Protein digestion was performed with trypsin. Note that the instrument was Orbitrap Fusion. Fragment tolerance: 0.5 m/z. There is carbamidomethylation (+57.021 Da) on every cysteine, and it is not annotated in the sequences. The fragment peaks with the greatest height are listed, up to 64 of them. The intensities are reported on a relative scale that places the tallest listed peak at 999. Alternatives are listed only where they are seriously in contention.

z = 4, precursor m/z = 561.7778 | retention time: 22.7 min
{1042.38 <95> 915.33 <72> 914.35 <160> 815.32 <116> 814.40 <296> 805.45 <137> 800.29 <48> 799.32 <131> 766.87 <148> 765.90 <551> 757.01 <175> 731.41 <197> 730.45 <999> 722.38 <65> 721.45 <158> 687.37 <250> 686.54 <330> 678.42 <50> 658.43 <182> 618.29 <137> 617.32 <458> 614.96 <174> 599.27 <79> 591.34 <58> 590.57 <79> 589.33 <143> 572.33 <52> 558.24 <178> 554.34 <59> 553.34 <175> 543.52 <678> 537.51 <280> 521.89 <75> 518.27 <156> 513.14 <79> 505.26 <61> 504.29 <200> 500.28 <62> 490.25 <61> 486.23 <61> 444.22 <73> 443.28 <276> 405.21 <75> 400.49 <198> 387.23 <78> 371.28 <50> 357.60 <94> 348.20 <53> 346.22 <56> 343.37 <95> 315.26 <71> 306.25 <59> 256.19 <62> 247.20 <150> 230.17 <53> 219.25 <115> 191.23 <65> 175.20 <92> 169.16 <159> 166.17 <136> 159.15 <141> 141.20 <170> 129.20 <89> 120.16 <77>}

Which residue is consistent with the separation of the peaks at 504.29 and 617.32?
Difference 113.03, in line with leucine or isoleucine (L/I) (residue mass 113.08).

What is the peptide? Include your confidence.
VM(ox)VTGLPASGSWQDLKDHMR (99%)

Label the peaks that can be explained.
159.15 -> W immonium, 175.20 -> y1, 219.25 -> a2, 247.20 -> b2, 306.25 -> y2, 346.22 -> b3, 400.49 -> y6++, 443.28 -> y3, 444.22 -> y3 isotope, 486.23 -> b5-H2O, 504.29 -> b5, 505.26 -> b5 isotope, 521.89 -> y8++, 543.52 -> y14+++, 558.24 -> y4, 589.33 -> a6, 599.27 -> b6-H2O, 614.96 -> y9++, 617.32 -> b6, 618.29 -> b6 isotope, 658.43 -> y10++, 686.54 -> y5 or y11++, 721.45 -> y12-H2O++, 730.45 -> y12++, 757.01 -> y13-H2O++, 765.90 -> y13++, 799.32 -> y6, 800.29 -> y6 isotope, 805.45 -> y14-H2O++, 814.40 -> y14++, 914.35 -> y7, 915.33 -> y7 isotope

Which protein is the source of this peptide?
LD40489p (SF2, Q9V3W7, Drosophila melanogaster), residues 117 to 136.

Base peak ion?
The signal at m/z 730.45 corresponds to y12++, namely the last 12 residues (SGSWQDLKDHMR), charge 2+.